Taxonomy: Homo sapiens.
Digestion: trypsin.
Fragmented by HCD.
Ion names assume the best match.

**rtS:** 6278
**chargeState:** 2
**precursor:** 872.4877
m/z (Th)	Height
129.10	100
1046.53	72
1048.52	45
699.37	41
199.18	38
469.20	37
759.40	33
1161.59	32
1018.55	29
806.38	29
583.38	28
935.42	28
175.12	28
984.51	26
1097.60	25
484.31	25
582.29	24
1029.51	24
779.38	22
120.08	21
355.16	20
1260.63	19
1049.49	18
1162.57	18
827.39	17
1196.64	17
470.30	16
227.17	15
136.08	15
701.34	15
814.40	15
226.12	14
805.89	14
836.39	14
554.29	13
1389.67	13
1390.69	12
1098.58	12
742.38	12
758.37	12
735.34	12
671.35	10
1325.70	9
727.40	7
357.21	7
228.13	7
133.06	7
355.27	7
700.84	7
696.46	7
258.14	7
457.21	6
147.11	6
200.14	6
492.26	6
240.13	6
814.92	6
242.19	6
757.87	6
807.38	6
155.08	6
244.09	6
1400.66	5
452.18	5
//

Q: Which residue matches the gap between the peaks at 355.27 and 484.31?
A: They sit 129.04 apart, and that matches glutamate (E) (residue mass 129.04).

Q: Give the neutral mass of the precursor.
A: 1742.961 Da, i.e. (m/z − 1.00728) × 2.

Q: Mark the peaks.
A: 175.12 = y1 +R | 492.26 = y4 +M[Oxidation]AV | 735.34 = y6 +QD | 806.38 = y7 +A | 935.42 = y8 +E | 1048.52 = y9 +L | 1161.59 = y10 +L | 759.40 = y13++ +KEV | 227.17 = b2 +II | 355.27 = b3 +K | 484.31 = b4 +E | 583.38 = b5 +V | 696.46 = b6 +L | 742.38 = y7-CH4SO | 984.51 = y9-CH4SO | 1097.60 = y10-CH4SO | 1325.70 = y12-CH4SO | 727.40 = y13-CH4SO++ | 199.18 = a2 | 357.21 = int. KEV | 470.30 = int. IKEV

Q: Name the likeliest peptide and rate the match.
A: IIKEVLLEAQDM[Oxidation]AVR, probability 99%

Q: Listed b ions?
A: b2, b3, b4, b5 and b6.

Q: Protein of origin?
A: Large ribosomal subunit protein uL22m (MRPL22, Q9NWU5), residues 110 to 124.

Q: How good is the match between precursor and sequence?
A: The theoretical m/z is 872.4873, which gives an error of +0.5 ppm.